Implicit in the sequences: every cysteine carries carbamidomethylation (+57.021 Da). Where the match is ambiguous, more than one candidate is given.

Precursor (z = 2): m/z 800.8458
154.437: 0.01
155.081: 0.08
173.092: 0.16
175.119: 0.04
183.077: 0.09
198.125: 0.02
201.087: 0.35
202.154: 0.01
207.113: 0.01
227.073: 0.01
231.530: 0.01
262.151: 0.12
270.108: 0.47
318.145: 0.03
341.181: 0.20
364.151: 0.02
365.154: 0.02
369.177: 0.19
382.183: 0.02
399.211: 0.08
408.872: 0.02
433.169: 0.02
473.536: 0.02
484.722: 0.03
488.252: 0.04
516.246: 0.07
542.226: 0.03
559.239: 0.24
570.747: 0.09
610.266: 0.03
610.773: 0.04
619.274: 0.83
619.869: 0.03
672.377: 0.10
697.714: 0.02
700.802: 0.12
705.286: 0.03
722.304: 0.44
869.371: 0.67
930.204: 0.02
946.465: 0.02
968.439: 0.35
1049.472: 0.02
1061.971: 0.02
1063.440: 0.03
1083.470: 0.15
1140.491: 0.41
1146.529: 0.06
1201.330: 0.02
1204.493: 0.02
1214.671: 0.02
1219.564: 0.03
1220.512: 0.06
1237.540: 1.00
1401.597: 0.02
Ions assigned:
m/z 175.119: y1+ +R
m/z 262.151: y2+ +S
m/z 399.211: y3+ +H
m/z 559.239: y4+ +C
m/z 722.304: y5+ +Y
m/z 869.371: y6+ +F
m/z 968.439: y7+ +V
m/z 484.722: y7++
m/z 1083.470: y8+ +D
m/z 1140.491: y9+ +G
m/z 570.747: y9++
m/z 1237.540: y10+ +P
m/z 619.274: y10++
m/z 700.802: y11++ +Y
m/z 201.087: b2+ +EA
m/z 364.151: b3+ +Y
m/z 382.183: y3-NH3+
m/z 1220.512: y10-NH3+
m/z 610.266: y10-H2O++
m/z 183.077: b2-H2O+
m/z 173.092: a2+
m/z 155.081: internal PG
m/z 270.108: internal PGD
m/z 318.145: internal YPG
m/z 369.177: internal PGDV
m/z 433.169: internal YPGD
m/z 516.246: internal PGDVF
m/z 610.773: y10-H2O++ 13C
Candidate: EAYPGDVFYCHSR, 99%
Chemical formula: C71H97N19O22S
Theoretical neutral mass: 1599.6776 Da
Intensity explained: 87%
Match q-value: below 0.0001
Source protein: ATP synthase subunit alpha (atpA, Q6MGM5)
Location: 286-298
Species: Bdellovibrio bacteriovorus
Measured neutral mass: 1599.677 Da
Order not shown by the fragments: E1-A2

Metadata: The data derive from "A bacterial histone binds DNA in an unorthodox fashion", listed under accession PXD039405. The sample: organism: Bdellovibrio bacteriovorus; material: cells; extract: whole cell extract; method: Q Exactive, HCD, 120 min gradient. The protease used was trypsin. The spectra were recorded with HCD fragmentation.